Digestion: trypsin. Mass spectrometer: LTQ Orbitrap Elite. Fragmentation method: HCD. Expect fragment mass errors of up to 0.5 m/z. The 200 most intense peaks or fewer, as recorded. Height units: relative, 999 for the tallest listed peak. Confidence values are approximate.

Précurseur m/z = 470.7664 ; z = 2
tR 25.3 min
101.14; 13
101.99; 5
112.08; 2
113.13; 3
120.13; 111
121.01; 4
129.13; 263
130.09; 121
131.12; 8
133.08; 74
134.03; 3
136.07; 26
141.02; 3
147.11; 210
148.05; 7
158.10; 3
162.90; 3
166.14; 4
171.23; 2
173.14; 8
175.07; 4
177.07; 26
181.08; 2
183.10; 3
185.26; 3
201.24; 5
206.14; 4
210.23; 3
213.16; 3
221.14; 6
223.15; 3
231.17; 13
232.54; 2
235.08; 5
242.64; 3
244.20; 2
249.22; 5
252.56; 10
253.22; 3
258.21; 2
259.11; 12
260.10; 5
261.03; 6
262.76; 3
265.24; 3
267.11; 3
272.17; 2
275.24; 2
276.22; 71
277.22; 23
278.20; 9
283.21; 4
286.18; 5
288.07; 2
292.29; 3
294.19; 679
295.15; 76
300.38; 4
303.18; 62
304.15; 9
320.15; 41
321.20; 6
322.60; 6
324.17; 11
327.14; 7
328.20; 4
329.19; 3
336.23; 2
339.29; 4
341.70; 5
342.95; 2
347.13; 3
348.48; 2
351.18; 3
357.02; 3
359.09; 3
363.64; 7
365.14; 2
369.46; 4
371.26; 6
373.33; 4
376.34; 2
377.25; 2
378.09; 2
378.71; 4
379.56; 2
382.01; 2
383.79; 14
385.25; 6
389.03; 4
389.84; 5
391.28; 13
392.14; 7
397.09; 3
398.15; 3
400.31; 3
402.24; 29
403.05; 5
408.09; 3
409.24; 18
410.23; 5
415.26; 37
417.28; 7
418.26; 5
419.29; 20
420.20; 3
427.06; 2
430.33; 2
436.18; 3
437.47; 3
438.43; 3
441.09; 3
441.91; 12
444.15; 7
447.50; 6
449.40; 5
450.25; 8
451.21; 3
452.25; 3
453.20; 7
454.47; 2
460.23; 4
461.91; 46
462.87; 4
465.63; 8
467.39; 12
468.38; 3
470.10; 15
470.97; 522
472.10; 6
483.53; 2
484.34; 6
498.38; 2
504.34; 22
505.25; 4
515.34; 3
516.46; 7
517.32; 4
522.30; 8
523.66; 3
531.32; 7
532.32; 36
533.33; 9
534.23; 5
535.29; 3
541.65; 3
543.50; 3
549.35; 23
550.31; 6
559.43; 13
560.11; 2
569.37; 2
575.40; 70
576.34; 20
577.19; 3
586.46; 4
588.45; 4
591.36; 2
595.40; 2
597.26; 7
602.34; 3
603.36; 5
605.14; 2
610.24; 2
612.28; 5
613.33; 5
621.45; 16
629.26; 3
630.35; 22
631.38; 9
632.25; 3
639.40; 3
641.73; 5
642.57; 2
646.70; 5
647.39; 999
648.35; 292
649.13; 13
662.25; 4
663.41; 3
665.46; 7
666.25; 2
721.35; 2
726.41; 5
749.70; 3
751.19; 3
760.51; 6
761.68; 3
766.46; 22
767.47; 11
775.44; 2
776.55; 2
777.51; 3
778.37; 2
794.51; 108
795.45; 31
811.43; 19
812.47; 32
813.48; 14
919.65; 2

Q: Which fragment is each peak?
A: imm(F) (120.13); y1-H2O (129.13); y1 (147.11); y2-H2O (276.22); y2 (294.19); b2-NH3 (303.18); b2 (320.15); b3-NH3 (402.24); b3-NH3 isotope (403.05); b3 (419.29); b3 isotope (420.20); p-H2O++ (461.91); b4 (532.32); b4 isotope (533.33); b5-NH3 (630.35); b5-NH3 isotope (631.38); b5 (647.39); b5 isotope (648.35); a6 (766.46); b6 (794.51); b6 isotope (795.45)

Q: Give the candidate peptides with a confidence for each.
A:
1. YRVIDFK (99%)

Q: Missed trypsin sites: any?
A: Yes, 1; the enzyme did not cut after R2.

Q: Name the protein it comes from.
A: Large ribosomal subunit protein uL2 (rplB, B8I7Y2, Ruminiclostridium cellulolyticum), residues 62 to 68.

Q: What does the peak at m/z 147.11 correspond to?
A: m/z 147.11 is due to y1, that is, the last residue (K), charge 1+.

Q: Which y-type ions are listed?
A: y1 and y2.